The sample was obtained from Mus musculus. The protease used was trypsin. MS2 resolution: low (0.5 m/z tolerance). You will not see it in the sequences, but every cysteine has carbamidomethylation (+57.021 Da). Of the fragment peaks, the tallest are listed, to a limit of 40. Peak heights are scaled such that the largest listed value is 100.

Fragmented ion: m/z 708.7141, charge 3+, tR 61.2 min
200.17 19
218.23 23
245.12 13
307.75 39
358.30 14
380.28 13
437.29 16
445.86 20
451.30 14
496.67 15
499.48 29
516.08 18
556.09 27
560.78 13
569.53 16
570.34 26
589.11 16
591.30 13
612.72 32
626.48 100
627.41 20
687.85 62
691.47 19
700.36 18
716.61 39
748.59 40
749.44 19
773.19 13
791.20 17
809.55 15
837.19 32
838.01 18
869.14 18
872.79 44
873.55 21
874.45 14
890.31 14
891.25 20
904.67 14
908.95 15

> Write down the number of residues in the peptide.
18 residues.

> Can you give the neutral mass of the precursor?
The m/z less the proton mass (1.00728), all multiplied by 3, is 2123.120 Da.

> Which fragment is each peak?
218.23 y2 +AK, 307.75 b5++, 890.31 b7 +FE, 445.86 b7++, 626.48 b10++ +TFL, 748.59 b12++ +PM[+15.9949], 869.14 b14++ +LQ, 904.67 b15++ +A, 200.17 y2-H2O

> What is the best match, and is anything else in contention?
SRRVDFETFLPM[+15.9949]LQAVAK [99%]

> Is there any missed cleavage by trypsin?
Total missed: 2 (after R2 and R3).

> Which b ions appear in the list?
b5, b7, b10, b12, b14 and b15.

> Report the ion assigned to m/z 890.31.
The peak at m/z 890.31 is assigned to b7, which represents the first 7 residues (SRRVDFE), charge 1+.

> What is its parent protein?
Myosin light chain 6B (Myl6b, Q8CI43), residues 118 to 135.